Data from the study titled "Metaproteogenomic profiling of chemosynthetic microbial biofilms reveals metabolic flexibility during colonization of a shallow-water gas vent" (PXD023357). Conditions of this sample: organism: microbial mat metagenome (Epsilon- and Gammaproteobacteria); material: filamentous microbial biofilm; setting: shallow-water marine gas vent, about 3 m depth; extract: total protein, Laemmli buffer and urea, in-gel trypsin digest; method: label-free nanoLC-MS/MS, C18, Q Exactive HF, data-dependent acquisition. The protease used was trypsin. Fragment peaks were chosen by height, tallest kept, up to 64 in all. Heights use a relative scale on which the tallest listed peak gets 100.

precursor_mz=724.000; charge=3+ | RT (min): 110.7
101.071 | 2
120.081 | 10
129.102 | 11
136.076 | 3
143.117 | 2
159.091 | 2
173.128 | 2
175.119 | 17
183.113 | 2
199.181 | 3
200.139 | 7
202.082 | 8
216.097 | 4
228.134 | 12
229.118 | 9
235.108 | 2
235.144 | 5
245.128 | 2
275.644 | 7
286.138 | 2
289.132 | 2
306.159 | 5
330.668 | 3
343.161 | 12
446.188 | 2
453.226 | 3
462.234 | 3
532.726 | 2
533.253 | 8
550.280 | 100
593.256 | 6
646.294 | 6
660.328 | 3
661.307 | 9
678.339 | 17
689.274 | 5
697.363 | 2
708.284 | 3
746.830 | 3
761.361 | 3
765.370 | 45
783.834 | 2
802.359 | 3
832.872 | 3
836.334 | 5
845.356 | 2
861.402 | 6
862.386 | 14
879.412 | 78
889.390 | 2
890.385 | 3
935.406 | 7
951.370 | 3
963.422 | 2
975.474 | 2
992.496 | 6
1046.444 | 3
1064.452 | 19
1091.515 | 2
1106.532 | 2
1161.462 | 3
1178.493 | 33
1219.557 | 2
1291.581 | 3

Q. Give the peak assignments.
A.
101.07,Imm-Q
120.08,Imm-F
175.12,y1
200.14,a3
202.08,NS internal
216.10,SQ internal
228.13,b3
229.12,LD internal
235.11,FS internal
245.13,PF internal
275.64,y4 2+
286.14,GLD internal
289.13,y2-NH3
306.16,y2
343.16,b4
446.19,SKDD internal
453.23,y3
532.73,b10 2+
533.25,y4-NH3
550.28,y4
646.29,b12 2+
661.31,y5-NH3
678.34,y5
746.83,b14 2+
765.37,y6
861.40,y7-H2O
862.39,y7-NH3
879.41,y7
935.41,b9
963.42,y16-NH3 2+
975.47,y8-NH3
992.50,y8
1046.44,b10-H2O
1064.45,b10
1106.53,y9
1161.46,b11-NH3
1178.49,b11
1291.58,b12

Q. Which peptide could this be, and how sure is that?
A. GGLDFSKDDENINSQPFMR
Assignment confidence: secure, 99%
Not ruled out: none

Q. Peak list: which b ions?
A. b3, b4, b9, b10, b11, b12 and b14.

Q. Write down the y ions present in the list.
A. y1, y2, y3, y4, y5, y6, y7, y8 and y9.

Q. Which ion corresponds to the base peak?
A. m/z 550.280 is identified as y4, representing the last 4 residues (PFMR), charge 1+.

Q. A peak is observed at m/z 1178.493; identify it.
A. It is b11 at m/z 1178.493: the first 11 residues (GGLDFSKDDEN), charge 1+.